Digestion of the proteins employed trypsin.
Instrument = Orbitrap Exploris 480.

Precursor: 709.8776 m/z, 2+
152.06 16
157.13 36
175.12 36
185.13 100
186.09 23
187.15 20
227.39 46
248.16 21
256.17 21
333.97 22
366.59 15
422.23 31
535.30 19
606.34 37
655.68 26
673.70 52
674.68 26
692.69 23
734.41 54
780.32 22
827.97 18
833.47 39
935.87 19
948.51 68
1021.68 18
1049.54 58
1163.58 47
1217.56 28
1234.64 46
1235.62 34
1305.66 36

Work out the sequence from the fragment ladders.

Charge 2+ and m/z 709.8776 put the neutral mass of the precursor at 1417.741 Da.

Take water plus a proton (19.018) as the start and read the y series from the C-terminus:
y2 248.16: +229.14 = a gap (could be K + T, in either order)
y4 422.23: +174.07 = perhaps S + S
y5 535.30: +113.07 = L/I
y6 606.34: +71.04 = A
y7 734.41: +128.07 = Q
y8 833.47: +99.06 = V
y9 948.51: +115.04 = D
y10 1049.54: +101.03 = T
y11 1163.58: +114.04 = N
y13 1305.66: +142.08 = perhaps A + A
How far from the last y ion to MH+? 113.09 = L/I

b fragments, read from the N-terminus, starting with one proton (1.007):
b2 185.13: +184.12 = a gap (could be A + L/I, in either order)
b3 256.17: +71.04 = A

Joining the ladders at b 185.13 and y 1305.66: 71.03 = A

The steps fix LAANTDVQAL[gap 174.07][gap 229.14], where a mass stands for residues that they leave open. L stands for leucine or isoleucine, which have the same mass.

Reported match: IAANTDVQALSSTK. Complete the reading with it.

- SS: calculated 174.064, observed 174.07
- TK: calculated 229.143, observed 229.14
The whole peptide comes to 1417.741 Da, against 1417.741 measured.

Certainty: 0.99
Assignments: 157.13: a2 | 185.13: b2 | 186.09: internal-AN | 248.16: y2 | 256.17: b3 | 422.23: y4 | 535.30: y5 | 606.34: y6 | 734.41: y7 | 833.47: y8 | 948.51: y9 | 1049.54: y10 | 1163.58: y11 | 1234.64: y12 | 1305.66: y13